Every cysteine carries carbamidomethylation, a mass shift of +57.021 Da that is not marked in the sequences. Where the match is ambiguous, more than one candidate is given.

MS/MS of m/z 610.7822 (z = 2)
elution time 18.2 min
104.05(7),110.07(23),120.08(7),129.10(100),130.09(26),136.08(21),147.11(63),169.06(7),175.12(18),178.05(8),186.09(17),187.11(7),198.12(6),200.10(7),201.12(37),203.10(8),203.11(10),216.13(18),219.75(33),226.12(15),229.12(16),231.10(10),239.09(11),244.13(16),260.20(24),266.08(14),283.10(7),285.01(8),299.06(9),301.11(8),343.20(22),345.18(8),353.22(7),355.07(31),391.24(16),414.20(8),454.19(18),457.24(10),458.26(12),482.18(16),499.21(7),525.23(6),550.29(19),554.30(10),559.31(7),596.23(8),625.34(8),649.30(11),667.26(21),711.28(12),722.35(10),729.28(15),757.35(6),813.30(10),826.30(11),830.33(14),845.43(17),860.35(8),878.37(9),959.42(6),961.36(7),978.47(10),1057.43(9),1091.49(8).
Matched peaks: 147.11 = y1+ | 260.20 = y2+ | 391.24 = y3+ | 554.30 = y4+ | 625.34 = y5+ | 878.37 = y7+ | 244.13 = b2+ | 343.20 = b3+ | 482.18 = b4+ | 596.23 = b5+ | 667.26 = b6+ | 830.33 = b7+ | 961.36 = b8+ | 129.10 = y1-H2O+ | 130.09 = y1-NH3+ | 722.35 = y6-NH3+ | 860.35 = y7-H2O+ | 959.42 = y8-H2O+ | 226.12 = b2-H2O+ | 813.30 = b7-NH3+ | 1057.43 = b9-NH3+ | 216.13 = a2+ | 454.19 = a4+ | 104.05 = Imm-M | 136.08 = Imm-Y
Peptide call: KDVDNAYMIK with an aluminium ion in place of three protons (+23.958 Da); the site is not settled
Estimated probability: 0.90
Lower-ranked matches: none
Source protein: Keratin, type II cytoskeletal 2 epidermal (KRT2, P35908)
Location: 287-296
Species: Homo sapiens
Observed mass: 1219.550 Da

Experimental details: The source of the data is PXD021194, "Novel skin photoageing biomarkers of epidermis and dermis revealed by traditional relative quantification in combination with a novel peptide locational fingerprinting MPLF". This one is from Homo sapiens. Sample conditions: material: skin epidermis. The peptides come from proteins digested with trypsin. Fragmentation by HCD; spectra measured on Q Exactive.